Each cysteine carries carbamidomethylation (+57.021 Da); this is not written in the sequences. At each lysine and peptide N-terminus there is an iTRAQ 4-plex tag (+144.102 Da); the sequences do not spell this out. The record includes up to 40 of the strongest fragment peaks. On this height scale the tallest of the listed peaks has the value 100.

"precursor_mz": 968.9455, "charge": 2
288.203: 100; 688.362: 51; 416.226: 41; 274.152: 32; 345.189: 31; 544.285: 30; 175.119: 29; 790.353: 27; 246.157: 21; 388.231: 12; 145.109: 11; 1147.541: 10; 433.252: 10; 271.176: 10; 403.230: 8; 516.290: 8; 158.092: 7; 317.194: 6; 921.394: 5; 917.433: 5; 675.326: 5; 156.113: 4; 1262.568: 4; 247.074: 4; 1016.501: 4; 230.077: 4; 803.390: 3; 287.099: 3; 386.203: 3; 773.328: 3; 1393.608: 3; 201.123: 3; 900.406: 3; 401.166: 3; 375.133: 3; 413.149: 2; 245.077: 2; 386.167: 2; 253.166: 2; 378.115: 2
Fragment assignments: y(1) at 175.119, y(2) at 288.203, y(3) at 403.230, y(6) at 688.362, y(7) at 803.390, y(8) at 917.433, y(9) at 1016.501, y(10) at 1147.541, y(11) at 1262.568, y(12) at 1393.608, b(1) at 274.152, b(2) at 345.189, b(3) at 416.226, b(4) at 544.285, b(5) at 675.326, b(6) at 790.353, b(7) at 921.394, y(1)-NH3 at 158.092, y(2)-NH3 at 271.176, y(3)-NH3 at 386.203, y(8)-NH3 at 900.406, b(6)-NH3 at 773.328, a(1) at 246.157, a(2) at 317.194, a(3) at 388.231, a(4) at 516.290, internal ND at 230.077, internal ED at 245.077, internal MD at 247.074, internal NDG at 287.099, internal QMD at 375.133, internal MDM at 378.115, internal VNDG at 386.167, internal DGVE at 401.166, whole tag at 145.109
Shortlist:
  EAAQMDMVNDGVEDLR - confident
Formula: C75[13C]3H129N22[15N]O30S2
Precursor error: -1.2 ppm
Intensity explained: 96%
Bonds covered: 13 of 15
From protein: Glutathione S-transferase P 1 (Gstp1, P19157)
Protein positions: 86-101
Organism: Mus musculus
Neutral mass: 1935.876 Da
Order not fixed by the main ion series: G11-E13

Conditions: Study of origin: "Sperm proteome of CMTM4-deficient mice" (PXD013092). Sampled organism(s): Mus musculus. Recorded for this sample: material: sperm; itraq mix: Cmtm4 knockout and wild type. The sample was digested using trypsin. Instrument used: Q Exactive.